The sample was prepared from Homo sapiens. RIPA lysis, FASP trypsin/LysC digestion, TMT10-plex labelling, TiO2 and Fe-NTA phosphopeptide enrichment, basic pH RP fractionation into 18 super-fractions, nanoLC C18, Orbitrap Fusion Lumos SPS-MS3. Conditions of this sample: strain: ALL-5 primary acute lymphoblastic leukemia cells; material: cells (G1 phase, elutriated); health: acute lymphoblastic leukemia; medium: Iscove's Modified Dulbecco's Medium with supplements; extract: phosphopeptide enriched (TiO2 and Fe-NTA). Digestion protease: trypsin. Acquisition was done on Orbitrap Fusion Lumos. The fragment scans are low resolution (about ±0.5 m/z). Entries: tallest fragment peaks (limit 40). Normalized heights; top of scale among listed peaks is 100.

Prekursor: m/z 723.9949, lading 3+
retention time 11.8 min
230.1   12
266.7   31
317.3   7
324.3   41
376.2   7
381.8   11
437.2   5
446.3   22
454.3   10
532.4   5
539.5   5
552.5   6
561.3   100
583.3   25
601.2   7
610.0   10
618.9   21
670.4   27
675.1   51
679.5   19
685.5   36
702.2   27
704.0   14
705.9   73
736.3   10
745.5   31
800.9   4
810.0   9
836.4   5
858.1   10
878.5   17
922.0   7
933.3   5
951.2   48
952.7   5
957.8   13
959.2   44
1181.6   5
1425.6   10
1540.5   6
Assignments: {"y1": 376.2, "y2": 532.4, "y2^2": 266.7, "y3^2": 324.3, "y4^2": 381.8, "y5^2": 446.3, "y7^2": 561.3, "b1": 317.3, "b2": 454.3, "b3": 583.3, "b4": 670.4, "y7-H2O^2": 552.5, "y8-H2O^2": 610.0, "y12-H3PO4^2": 810.0, "y13-H3PO4^2": 878.5, "b6-H3PO4": 836.4, "b9-H3PO4": 1181.6, "b11-H3PO4": 1425.6, "b12-H3PO4": 1540.5, "y8^2 or y13^3": 618.9, "y9^2 or y10-H3PO4^2": 702.2, "y11-H3PO4^2 or y4-NH3": 745.5}
Match: (tmt)-SHESPS(ph)DTEEDDRK(tmt)
Match confidence: 0.80
Also possible: (tmt)-SHES(ph)PSDTEEDDRK(tmt) (0.10); (tmt)-SHESPSDT(ph)EEDDRK(tmt) (0.10)
Same sequence; the site is what is uncertain.
Protein's organism: Homo sapiens